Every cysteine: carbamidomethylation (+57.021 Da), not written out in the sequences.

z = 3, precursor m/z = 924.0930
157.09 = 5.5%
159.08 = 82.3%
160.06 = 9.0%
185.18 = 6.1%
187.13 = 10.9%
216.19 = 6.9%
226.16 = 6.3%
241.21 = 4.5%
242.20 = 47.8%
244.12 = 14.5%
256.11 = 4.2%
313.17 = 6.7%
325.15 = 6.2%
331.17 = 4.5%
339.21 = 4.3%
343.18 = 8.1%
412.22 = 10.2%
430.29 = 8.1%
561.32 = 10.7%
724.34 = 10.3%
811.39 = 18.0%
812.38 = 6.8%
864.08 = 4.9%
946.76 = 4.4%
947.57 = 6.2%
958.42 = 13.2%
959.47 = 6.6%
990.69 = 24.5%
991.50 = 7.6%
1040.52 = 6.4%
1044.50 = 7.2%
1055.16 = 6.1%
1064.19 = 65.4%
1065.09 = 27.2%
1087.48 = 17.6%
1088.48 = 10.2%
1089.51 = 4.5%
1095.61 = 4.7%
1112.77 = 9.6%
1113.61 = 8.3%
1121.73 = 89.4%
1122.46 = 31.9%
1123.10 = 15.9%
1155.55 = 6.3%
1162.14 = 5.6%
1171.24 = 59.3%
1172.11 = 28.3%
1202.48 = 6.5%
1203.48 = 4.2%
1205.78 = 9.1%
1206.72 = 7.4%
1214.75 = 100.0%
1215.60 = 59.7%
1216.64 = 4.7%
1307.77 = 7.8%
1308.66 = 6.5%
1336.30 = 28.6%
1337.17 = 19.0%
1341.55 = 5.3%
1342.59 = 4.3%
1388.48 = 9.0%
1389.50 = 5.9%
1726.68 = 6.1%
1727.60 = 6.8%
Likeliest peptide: VGWSVDFSR(+10)PQLGEDEFSYGFDGR(+10), 99%
Modifications: a heavy SILAC label on R9 and a heavy SILAC label on R24; Molecular formula: C112[13C]12H172N24[15N]8O40; Theoretical neutral mass: 2769.2574 Da; Organism: Homo sapiens; Precursor neutral mass: 2769.257 Da
Identified fragments:
157.09 = 5.5% [b2]
159.08 = 82.3% [immonium W]
160.06 = 9.0% [n/a]
185.18 = 6.1% [y1]
187.13 = 10.9% [n/a]
216.19 = 6.9% [n/a]
226.16 = 6.3% [n/a]
241.21 = 4.5% [n/a]
242.20 = 47.8% [y2]
244.12 = 14.5% [n/a]
256.11 = 4.2% [n/a]
313.17 = 6.7% [n/a]
325.15 = 6.2% [b3-H2O]
331.17 = 4.5% [n/a]
339.21 = 4.3% [y3-H2O]
343.18 = 8.1% [b3]
412.22 = 10.2% [b4-H2O]
430.29 = 8.1% [b4]
561.32 = 10.7% [y5]
724.34 = 10.3% [y6]
811.39 = 18.0% [y7]
812.38 = 6.8% [y7 isotope]
864.08 = 4.9% [y15++]
946.76 = 4.4% [n/a]
947.57 = 6.2% [n/a]
958.42 = 13.2% [y8]
959.47 = 6.6% [y8 isotope]
990.69 = 24.5% [y17++]
991.50 = 7.6% [n/a]
1040.52 = 6.4% [n/a]
1044.50 = 7.2% [b9]
1055.16 = 6.1% [y18-H2O++]
1064.19 = 65.4% [y18++]
1065.09 = 27.2% [n/a]
1087.48 = 17.6% [y9]
1088.48 = 10.2% [y9 isotope]
1089.51 = 4.5% [n/a]
1095.61 = 4.7% [n/a]
1112.77 = 9.6% [y19-H2O++]
1113.61 = 8.3% [n/a]
1121.73 = 89.4% [y19++]
1122.46 = 31.9% [n/a]
1123.10 = 15.9% [n/a]
1155.55 = 6.3% [n/a]
1162.14 = 5.6% [y20-H2O++]
1171.24 = 59.3% [y20++]
1172.11 = 28.3% [n/a]
1202.48 = 6.5% [y10]
1203.48 = 4.2% [y10 isotope]
1205.78 = 9.1% [y21-H2O++]
1206.72 = 7.4% [n/a]
1214.75 = 100.0% [y21++]
1215.60 = 59.7% [n/a]
1216.64 = 4.7% [n/a]
1307.77 = 7.8% [y22++]
1308.66 = 6.5% [n/a]
1336.30 = 28.6% [y23++]
1337.17 = 19.0% [n/a]
1341.55 = 5.3% [n/a]
1342.59 = 4.3% [n/a]
1388.48 = 9.0% [y12]
1389.50 = 5.9% [y12 isotope]
1726.68 = 6.1% [y15]
1727.60 = 6.8% [y15 isotope]

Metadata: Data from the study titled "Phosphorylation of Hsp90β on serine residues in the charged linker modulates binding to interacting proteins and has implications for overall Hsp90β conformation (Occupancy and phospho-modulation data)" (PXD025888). The sample originates from Homo sapiens. Measurements were performed with Orbitrap Fusion as the instrument. The fragment scans are low resolution (about ±0.5 m/z).